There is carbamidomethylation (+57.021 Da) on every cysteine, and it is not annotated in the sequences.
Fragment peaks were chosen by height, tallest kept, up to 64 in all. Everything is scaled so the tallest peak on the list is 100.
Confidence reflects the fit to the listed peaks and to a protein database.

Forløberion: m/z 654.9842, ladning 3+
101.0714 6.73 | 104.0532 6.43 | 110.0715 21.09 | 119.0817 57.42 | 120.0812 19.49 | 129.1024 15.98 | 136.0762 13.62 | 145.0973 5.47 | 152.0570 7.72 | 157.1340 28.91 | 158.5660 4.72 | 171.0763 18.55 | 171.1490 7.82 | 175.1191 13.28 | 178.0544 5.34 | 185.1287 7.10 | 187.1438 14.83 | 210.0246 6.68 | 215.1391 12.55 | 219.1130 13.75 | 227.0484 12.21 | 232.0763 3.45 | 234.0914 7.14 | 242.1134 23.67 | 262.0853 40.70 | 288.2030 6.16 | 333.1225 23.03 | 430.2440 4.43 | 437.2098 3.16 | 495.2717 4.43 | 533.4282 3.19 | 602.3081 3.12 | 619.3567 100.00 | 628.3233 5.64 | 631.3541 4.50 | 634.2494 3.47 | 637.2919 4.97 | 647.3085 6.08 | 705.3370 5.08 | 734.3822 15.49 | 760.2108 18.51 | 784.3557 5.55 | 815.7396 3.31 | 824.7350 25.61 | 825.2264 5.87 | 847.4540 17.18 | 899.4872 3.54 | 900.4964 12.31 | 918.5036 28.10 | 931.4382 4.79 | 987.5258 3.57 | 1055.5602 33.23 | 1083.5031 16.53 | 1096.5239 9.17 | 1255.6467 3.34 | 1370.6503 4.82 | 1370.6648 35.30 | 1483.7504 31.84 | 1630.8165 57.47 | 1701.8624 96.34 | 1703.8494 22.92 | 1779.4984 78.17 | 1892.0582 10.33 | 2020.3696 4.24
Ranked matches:
#1 TCAFIDAEHALDPIYAR | 99%
Molecular formula: C87H131N23O27S
Calculated mass: 1961.9305 Da
Share of listed intensity explained: 56%
Bond coverage: 11 of 16
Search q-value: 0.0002
Neutral mass: 1961.931 Da
Order taken from the database: A7-E8, A10-L11, P13-A16
Ion assignments: 110.0715 -> immonium H, 120.0812 -> immonium F, 136.0762 -> immonium Y, 157.1340 -> int AL-CO, 175.1191 -> y1, 185.1287 -> int AL, 219.1130 -> int AF, 232.0763 -> int CA, 234.0914 -> a2, 262.0853 -> b2, 333.1225 -> b3, 619.3567 -> y5, 628.3233 -> y11++, 734.3822 -> y6, 900.4964 -> y8-H2O, 918.5036 -> y8, 931.4382 -> y16++, 1055.5602 -> y9, 1255.6467 -> y11, 1370.6648 -> y12, 1483.7504 -> y13, 1630.8165 -> y14, 1701.8624 -> y15

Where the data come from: Derived from Escherichia coli. Recorded for this sample: strain: chi1488 (minicell-producing); material: minicells (cell poles); extract: anti-GFP pull-down of MS2-GFP-bound RNA, on-bead tryptic digest. Protein cleavage by trypsin. The peptides were measured on Q Exactive Plus. Fragments with a clear isotope pattern were recalculated as singly charged ions.